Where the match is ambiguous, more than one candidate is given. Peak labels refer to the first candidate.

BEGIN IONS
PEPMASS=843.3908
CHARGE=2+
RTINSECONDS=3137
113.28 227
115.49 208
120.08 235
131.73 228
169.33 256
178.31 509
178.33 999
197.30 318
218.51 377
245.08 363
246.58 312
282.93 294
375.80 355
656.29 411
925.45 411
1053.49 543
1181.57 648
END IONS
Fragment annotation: y8 = 925.45, y9 +Q = 1053.49, y10 +Q = 1181.57, b2 +ED = 245.08, imm F = 120.08
Best hit: EDFLQQNGISTYDR
Match probability: 0.90
Other possibilities: n/a
Modifications: none | Chemical formula: C72H108N20O27 | Calculated monoisotopic mass: 1684.7693 Da | Matched intensity: 33% | Bond coverage: 4 of 13

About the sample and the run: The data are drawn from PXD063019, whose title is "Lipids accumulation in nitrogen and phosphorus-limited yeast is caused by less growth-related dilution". Species listed for the study: Yarrowia lipolytica and Rhodotorula toruloides. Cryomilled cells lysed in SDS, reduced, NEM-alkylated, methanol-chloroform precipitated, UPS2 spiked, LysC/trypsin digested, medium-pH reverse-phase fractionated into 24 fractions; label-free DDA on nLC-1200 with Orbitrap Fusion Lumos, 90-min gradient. Experimental condition: strain: IFO0880; material: cells; method: label-free data-dependent acquisition, Orbitrap Fusion Lumos. The peptides result from digestion with trypsin. The peptide ions were fragmented by HCD.